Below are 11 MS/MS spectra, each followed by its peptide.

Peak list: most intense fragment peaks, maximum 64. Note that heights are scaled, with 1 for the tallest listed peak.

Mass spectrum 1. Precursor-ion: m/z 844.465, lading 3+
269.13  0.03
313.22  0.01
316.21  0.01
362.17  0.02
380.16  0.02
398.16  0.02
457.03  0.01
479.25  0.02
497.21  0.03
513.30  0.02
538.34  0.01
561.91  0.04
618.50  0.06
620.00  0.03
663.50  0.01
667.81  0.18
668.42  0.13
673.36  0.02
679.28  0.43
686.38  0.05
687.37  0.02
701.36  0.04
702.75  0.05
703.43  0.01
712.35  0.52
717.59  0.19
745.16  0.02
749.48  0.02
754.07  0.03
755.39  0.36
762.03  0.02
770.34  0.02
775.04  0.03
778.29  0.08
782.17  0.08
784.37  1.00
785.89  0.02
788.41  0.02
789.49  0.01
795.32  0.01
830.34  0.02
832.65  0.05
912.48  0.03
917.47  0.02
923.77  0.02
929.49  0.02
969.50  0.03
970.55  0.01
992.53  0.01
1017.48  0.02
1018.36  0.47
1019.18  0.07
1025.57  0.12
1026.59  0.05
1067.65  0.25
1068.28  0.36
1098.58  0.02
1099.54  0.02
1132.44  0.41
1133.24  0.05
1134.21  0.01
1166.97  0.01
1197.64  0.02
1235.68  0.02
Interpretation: [TMT6plex]-VEEVPELPLVVEDK[TMT6plex]VESY - 0.99
Peptide ends: one end was not made by the enzyme
Order not fixed by the main ion series: V1-V4, P5-E6, P8-L9, D13-K14, S17-Y18
Annotated peaks: [(269.13, "y2"), (380.16, "y3-H2O"), (398.16, "y3"), (479.25, "y4-H2O"), (497.21, "y4"), (618.50, "b9²⁺"), (667.81, "b10²⁺"), (686.38, "b4"), (687.37, "b4 M+1"), (717.59, "b11²⁺"), (754.07, "y11²⁺"), (782.17, "b12²⁺"), (912.48, "b6"), (923.77, "y14²⁺"), (969.50, "y6"), (970.55, "y6 M+1"), (1018.36, "b14²⁺"), (1025.57, "b7"), (1026.59, "b7 M+1"), (1067.65, "b15²⁺"), (1098.58, "y7"), (1099.54, "y7 M+1"), (1132.44, "b16²⁺")]

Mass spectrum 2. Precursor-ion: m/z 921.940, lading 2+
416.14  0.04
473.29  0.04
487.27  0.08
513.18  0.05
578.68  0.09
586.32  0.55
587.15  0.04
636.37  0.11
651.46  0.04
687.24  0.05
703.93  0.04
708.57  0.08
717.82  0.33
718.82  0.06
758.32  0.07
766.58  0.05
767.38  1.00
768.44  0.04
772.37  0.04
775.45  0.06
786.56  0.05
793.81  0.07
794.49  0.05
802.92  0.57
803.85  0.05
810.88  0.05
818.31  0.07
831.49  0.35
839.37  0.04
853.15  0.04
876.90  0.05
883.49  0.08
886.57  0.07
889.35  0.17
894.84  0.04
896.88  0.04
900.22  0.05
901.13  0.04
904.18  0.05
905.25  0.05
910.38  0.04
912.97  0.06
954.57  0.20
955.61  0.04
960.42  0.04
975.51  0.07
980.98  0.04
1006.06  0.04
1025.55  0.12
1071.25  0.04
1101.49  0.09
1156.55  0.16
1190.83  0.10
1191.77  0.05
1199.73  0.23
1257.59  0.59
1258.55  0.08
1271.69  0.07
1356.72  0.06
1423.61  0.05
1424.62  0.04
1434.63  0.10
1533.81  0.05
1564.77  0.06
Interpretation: [TMT6plex]-GEAVPEAAAMDYVAGY - 0.99
Species: Rattus norvegicus
Peptide ends: one end was not made by the enzyme
Order not fixed by the main ion series: G1-E2, P5-A7, A14-Y16
Annotated peaks: [(416.14, "b2"), (487.27, "b3"), (586.32, "b4"), (587.15, "b4 M+1"), (687.24, "y6"), (794.49, "b6-H2O"), (818.31, "y7"), (883.49, "b7"), (889.35, "y8"), (912.97, "precursor-H2O²⁺"), (954.57, "b8"), (955.61, "b8 M+1"), (960.42, "y9"), (1025.55, "b9"), (1156.55, "b10"), (1257.59, "y12"), (1258.55, "y12 M+1"), (1271.69, "b11"), (1356.72, "y13"), (1434.63, "b12"), (1533.81, "b13")]

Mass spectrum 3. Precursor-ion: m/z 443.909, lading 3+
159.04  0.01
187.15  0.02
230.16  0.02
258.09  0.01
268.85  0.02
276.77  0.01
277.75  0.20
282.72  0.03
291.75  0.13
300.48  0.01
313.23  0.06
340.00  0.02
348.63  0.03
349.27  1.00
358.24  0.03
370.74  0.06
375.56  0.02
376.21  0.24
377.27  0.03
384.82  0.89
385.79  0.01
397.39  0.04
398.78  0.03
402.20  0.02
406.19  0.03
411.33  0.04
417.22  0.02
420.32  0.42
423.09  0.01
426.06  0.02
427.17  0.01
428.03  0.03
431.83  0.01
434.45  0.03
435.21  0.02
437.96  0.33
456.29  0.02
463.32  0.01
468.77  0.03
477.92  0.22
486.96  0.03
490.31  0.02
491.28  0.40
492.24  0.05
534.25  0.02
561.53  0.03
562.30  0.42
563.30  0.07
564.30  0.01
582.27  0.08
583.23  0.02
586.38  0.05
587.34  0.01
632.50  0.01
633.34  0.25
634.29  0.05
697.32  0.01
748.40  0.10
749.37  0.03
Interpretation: [TMT6plex]-QSHDAADK[TMT6plex] - 0.99
Species: Rattus norvegicus
Peptide ends: one end was not made by the enzyme
Order not fixed by the main ion series: S2-H3
Annotated peaks: [(291.75, "b3²⁺"), (349.27, "b4²⁺"), (376.21, "y1"), (377.27, "y1 M+1"), (384.82, "b5²⁺"), (420.32, "b6²⁺"), (437.96, "precursor-H2O³⁺"), (477.92, "b7²⁺ or y7-H2O²⁺"), (486.96, "y7²⁺"), (491.28, "y2"), (492.24, "y2 M+1"), (562.30, "y3"), (563.30, "y3 M+1"), (582.27, "b3"), (583.23, "b3 M+1"), (633.34, "y4"), (634.29, "y4 M+1"), (697.32, "b4"), (748.40, "y5"), (749.37, "y5 M+1")]

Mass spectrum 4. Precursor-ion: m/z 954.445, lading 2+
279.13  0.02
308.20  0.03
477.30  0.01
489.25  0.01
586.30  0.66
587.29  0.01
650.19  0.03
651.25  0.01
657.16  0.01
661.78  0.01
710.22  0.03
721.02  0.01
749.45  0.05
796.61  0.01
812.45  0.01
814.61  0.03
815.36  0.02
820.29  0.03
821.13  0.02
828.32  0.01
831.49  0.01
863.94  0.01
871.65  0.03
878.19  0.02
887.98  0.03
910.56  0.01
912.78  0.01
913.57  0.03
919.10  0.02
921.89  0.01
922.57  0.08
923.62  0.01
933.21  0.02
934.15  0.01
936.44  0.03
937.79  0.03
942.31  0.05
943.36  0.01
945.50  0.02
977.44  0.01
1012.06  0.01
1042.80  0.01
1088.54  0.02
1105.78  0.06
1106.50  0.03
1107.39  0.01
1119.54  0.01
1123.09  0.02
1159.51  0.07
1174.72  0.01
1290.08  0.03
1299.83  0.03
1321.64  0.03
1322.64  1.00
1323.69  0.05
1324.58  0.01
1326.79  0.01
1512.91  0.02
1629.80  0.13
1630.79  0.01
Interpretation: [TMT6plex]-YC[Carbamidomethyl]PM[Oxidation]YQAYPPLPY - 0.99
Peptide ends: one end was not made by the enzyme
Order not fixed by the main ion series: Y1-P3, M4-Q6, P9-L11, P12-Y13
Annotated peaks: [(279.13, "y2"), (586.30, "y5"), (587.29, "y5 M+1"), (650.19, "b3"), (651.25, "b3 M+1"), (749.45, "y6"), (820.29, "y7"), (821.13, "y7 M+1"), (942.31, "b5-H2O"), (943.36, "b5-H2O M+1"), (945.50, "precursor-H2O²⁺"), (1088.54, "b6"), (1159.51, "b7"), (1322.64, "b8"), (1323.69, "b8 M+1"), (1629.80, "b11"), (1630.79, "b11 M+1")]

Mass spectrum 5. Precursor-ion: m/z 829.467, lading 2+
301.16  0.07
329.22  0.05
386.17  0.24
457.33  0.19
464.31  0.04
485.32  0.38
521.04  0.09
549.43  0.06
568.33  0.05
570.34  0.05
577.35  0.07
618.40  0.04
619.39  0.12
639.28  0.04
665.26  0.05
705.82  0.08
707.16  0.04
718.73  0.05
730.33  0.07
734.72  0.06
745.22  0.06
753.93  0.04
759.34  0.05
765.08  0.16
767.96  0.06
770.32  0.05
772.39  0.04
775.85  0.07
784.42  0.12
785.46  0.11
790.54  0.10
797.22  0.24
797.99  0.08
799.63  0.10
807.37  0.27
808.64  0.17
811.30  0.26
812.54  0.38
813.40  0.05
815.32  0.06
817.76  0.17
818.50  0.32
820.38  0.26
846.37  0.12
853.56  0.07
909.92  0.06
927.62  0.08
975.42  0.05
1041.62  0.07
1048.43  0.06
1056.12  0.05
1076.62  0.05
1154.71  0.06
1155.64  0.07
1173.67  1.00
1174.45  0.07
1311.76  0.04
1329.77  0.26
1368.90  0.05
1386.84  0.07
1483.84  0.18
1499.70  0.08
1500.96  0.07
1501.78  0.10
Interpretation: [TMT6plex]-VGVPTETGALTLN[Deamidated]R - 0.98
Species: Rattus norvegicus
Order not fixed by the main ion series: G2-V3, T7-A9, T11-L12
Annotated peaks: [(329.22, "b1"), (386.17, "b2 or y3-NH3"), (457.33, "a3"), (485.32, "b3"), (784.42, "a6"), (812.54, "b6"), (813.40, "b6 M+1"), (820.38, "precursor-H2O²⁺"), (846.37, "y8"), (975.42, "y9"), (1041.62, "b9"), (1076.62, "y10"), (1154.71, "b10"), (1155.64, "y11-H2O"), (1173.67, "y11"), (1311.76, "y13-H2O"), (1329.77, "y13"), (1368.90, "b12"), (1483.84, "b13")]

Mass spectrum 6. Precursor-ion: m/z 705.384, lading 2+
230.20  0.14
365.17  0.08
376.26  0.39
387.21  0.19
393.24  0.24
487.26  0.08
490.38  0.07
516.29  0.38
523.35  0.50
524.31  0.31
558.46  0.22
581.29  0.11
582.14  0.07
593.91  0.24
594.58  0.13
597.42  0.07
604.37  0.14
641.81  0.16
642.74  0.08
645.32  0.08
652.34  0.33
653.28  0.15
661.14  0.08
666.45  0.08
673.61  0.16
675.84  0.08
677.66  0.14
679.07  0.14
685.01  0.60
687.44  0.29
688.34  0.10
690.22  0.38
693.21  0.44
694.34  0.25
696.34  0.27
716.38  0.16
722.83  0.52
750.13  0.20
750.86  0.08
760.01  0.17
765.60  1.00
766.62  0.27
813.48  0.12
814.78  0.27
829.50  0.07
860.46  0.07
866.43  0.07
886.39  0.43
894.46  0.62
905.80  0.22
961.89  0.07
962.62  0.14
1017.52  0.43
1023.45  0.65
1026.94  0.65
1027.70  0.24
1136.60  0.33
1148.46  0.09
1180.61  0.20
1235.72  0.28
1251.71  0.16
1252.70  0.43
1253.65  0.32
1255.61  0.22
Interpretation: [TMT6plex]-YMGLAEELVR - 0.99
Species: Rattus norvegicus
Peptide ends: one end was not made by the enzyme
Order not fixed by the main ion series: none
Annotated peaks: [(365.17, "a1"), (387.21, "y3"), (393.24, "b1"), (516.29, "y4"), (581.29, "b3"), (645.32, "y5"), (666.45, "a4"), (694.34, "b4"), (696.34, "precursor-H2O²⁺"), (716.38, "y6"), (829.50, "y7"), (866.43, "a6"), (886.39, "y8"), (894.46, "b6"), (1017.52, "y9"), (1023.45, "b7"), (1136.60, "b8"), (1235.72, "b9")]

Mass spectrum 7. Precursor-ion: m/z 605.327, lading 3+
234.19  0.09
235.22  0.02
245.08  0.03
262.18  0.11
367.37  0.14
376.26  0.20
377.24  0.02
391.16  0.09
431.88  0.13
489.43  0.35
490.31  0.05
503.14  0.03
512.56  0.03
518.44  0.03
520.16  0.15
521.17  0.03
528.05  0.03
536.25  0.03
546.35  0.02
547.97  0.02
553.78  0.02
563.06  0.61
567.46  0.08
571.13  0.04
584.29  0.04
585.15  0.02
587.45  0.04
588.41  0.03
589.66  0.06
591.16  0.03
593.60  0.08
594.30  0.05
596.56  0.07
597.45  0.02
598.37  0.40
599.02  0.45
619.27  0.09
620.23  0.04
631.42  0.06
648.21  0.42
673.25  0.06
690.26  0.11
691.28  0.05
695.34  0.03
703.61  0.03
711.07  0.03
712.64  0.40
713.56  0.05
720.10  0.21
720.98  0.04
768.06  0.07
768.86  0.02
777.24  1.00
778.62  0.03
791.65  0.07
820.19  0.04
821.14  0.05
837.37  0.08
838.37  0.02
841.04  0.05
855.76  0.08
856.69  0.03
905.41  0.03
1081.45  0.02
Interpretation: NFEEVAFDEK[TMT6plex]K[TMT6plex] - 0.99
Species: Rattus norvegicus
Order not fixed by the main ion series: N1-F2
Annotated peaks: [(234.19, "a2"), (245.08, "b2-NH3"), (262.18, "b2"), (367.37, "y2²⁺"), (376.26, "y1"), (377.24, "y1 M+1"), (391.16, "b3"), (431.88, "y3²⁺"), (489.43, "y4²⁺"), (503.14, "b4-NH3"), (520.16, "b4"), (521.17, "b4 M+1"), (563.06, "y5²⁺"), (598.37, "y6²⁺"), (619.27, "b5"), (620.23, "b5 M+1"), (648.21, "y7²⁺"), (673.25, "b6-NH3"), (690.26, "b6"), (691.28, "b6 M+1"), (712.64, "y8²⁺"), (720.10, "b10²⁺"), (777.24, "y9²⁺"), (837.37, "b7"), (838.37, "b7 M+1"), (1081.45, "b9")]

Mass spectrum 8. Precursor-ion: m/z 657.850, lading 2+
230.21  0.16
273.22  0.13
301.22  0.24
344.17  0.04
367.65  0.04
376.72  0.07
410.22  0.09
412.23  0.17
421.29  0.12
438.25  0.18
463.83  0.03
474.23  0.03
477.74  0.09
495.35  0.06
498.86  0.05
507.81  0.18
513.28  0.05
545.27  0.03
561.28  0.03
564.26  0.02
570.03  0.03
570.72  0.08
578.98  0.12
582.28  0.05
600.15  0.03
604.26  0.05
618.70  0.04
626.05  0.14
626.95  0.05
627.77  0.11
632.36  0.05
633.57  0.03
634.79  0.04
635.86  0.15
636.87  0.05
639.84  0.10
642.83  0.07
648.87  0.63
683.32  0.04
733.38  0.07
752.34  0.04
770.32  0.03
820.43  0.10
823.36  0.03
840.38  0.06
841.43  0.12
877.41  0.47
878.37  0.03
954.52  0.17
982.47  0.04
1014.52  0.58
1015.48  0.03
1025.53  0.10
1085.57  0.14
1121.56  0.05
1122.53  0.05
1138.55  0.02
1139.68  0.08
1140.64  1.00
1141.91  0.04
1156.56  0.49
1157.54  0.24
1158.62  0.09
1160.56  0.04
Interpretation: [TMT6plex]-AHGSTSALADR - 0.99
Species: Rattus norvegicus
Peptide ends: one end was not made by the enzyme
Order not fixed by the main ion series: none
Annotated peaks: [(273.22, "a1"), (301.22, "b1"), (344.17, "y3-NH3"), (410.22, "a2"), (421.29, "b7²⁺ or b2-NH3"), (438.25, "b2"), (474.23, "y4"), (477.74, "b8²⁺"), (495.35, "b3"), (507.81, "y10²⁺"), (545.27, "y5"), (564.26, "b4-H2O"), (582.28, "b4"), (632.36, "y6"), (648.87, "precursor-H2O²⁺"), (683.32, "b5"), (733.38, "y7"), (752.34, "b6-H2O"), (770.32, "b6"), (820.43, "y8"), (823.36, "b7-H2O"), (841.43, "b7"), (877.41, "y9"), (878.37, "y9 M+1"), (954.52, "b8"), (1014.52, "y10"), (1015.48, "y10 M+1"), (1025.53, "b9"), (1140.64, "b10")]

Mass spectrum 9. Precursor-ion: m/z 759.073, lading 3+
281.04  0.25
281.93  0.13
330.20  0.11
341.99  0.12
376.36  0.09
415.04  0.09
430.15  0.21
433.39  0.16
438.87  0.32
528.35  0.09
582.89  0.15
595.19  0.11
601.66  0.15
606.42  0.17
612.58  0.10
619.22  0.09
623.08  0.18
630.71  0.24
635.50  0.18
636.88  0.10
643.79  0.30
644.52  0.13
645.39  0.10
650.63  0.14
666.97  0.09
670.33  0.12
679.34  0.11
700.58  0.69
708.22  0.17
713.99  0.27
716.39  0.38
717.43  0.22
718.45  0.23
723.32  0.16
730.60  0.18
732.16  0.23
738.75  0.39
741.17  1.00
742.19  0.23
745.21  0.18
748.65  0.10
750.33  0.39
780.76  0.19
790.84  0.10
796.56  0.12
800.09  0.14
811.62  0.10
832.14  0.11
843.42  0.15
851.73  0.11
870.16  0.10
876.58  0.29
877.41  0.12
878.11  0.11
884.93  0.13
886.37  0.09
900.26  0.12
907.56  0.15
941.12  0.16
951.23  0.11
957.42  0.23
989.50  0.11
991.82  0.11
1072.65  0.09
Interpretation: [TMT6plex]-SAFAPIC[Carbamidomethyl]NPVLC[Carbamidomethyl]PWGK[TMT6plex] - 0.90
Species: Rattus norvegicus
Peptide ends: one end was not made by the enzyme
Order not fixed by the main ion series: S1-A4, P5-I6, N8-V10, P13-W14
Annotated peaks: [(376.36, "y1"), (433.39, "y2"), (438.87, "y5²⁺"), (606.42, "b4"), (643.79, "b10²⁺"), (650.63, "y9²⁺"), (700.58, "b11²⁺"), (716.39, "y4"), (717.43, "y4 M+1"), (730.60, "y10²⁺"), (780.76, "b12²⁺"), (876.58, "y5"), (877.41, "y5 M+1"), (989.50, "y6")]

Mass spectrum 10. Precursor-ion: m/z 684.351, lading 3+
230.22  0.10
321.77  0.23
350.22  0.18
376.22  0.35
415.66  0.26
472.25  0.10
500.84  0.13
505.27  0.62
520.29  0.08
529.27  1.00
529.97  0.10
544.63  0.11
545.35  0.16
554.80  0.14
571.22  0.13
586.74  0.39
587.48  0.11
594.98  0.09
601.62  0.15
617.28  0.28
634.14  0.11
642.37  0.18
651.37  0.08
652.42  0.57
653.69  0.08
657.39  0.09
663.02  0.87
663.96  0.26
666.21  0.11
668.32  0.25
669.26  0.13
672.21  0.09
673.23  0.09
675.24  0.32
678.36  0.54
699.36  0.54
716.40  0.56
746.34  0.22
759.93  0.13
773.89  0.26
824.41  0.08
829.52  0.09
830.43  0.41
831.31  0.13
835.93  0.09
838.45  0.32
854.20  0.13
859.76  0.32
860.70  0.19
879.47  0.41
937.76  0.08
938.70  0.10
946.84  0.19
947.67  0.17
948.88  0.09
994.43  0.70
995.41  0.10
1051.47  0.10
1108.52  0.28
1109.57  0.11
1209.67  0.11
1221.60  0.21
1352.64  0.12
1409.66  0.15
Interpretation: [TMT6plex]-C[Carbamidomethyl]QVVYN[Deamidated]GGIMGHEK[TMT6plex] - 0.99
Species: Rattus norvegicus
Order not fixed by the main ion series: C1-V3
Annotated peaks: [(321.77, "y3²⁺"), (350.22, "y4²⁺"), (376.22, "y1"), (415.66, "y5²⁺"), (472.25, "y6²⁺"), (500.84, "y7²⁺"), (505.27, "y2"), (520.29, "y8-H2O²⁺"), (529.27, "y8²⁺"), (554.80, "b8²⁺ or y13³⁺"), (586.74, "y9²⁺"), (617.28, "b3"), (642.37, "y3"), (678.36, "precursor-H2O³⁺"), (699.36, "y4"), (716.40, "b4"), (773.89, "b12²⁺"), (829.52, "b13-H2O²⁺"), (830.43, "y5"), (838.45, "b13²⁺"), (879.47, "b5"), (994.43, "b6"), (995.41, "b6 M+1"), (1051.47, "b7"), (1108.52, "b8"), (1109.57, "b8 M+1"), (1221.60, "b9"), (1352.64, "b10"), (1409.66, "b11")]

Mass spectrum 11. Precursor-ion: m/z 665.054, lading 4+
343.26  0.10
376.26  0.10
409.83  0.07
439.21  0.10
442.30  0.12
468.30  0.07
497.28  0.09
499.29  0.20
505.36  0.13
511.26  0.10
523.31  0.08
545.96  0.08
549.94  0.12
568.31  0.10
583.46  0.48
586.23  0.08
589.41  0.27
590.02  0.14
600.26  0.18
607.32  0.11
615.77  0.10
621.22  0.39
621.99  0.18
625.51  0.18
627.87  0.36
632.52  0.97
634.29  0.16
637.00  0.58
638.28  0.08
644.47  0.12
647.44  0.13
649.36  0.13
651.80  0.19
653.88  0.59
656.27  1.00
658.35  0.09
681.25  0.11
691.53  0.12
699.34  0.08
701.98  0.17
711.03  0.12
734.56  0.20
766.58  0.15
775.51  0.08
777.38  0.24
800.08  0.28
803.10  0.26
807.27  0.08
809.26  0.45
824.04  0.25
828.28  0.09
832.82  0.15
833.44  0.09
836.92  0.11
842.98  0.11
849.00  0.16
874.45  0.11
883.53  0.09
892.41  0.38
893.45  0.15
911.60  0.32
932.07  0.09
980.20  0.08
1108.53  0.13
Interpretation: [TMT6plex]-IVGYDDTDESHC[Carbamidomethyl]AEHIESHTL - 0.99
Species: Rattus norvegicus
Peptide ends: one end was not made by the enzyme
Order not fixed by the main ion series: Y4-D5, S10-E14, E17-H19, T20-L21
Annotated peaks: [(343.26, "b1"), (409.83, "y7-H2O²⁺"), (442.30, "b2"), (468.30, "y12-H2O³⁺"), (499.29, "b3"), (586.23, "y5"), (627.87, "y16³⁺"), (653.88, "b15³⁺ or b10-H2O²⁺"), (699.34, "y6"), (711.03, "y12²⁺"), (775.51, "y13²⁺"), (777.38, "b5"), (809.26, "b19³⁺"), (832.82, "y14²⁺"), (874.45, "b6-H2O or y15-H2O²⁺"), (883.53, "y15²⁺"), (892.41, "b6"), (893.45, "b6 M+1"), (911.60, "b14²⁺"), (980.20, "b15²⁺"), (1108.53, "b8 or y19²⁺")]

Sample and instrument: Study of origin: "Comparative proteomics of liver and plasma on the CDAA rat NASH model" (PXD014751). Origin (species): Rattus norvegicus. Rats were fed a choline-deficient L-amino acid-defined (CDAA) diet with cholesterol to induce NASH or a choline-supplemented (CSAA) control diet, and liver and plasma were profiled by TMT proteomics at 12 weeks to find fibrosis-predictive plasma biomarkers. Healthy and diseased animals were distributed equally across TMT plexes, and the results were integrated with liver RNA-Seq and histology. The sample: strain: Han Wistar (RjHan:WI); time: 12 weeks on diet; diet: CDAA and CSAA animals mixed in one TMT plex. Digest: trypsin. Tandem mass spectra were obtained on Orbitrap Fusion Lumos by means of CID fragmentation. Fragments were measured at unit resolution, so match them within 0.5 m/z.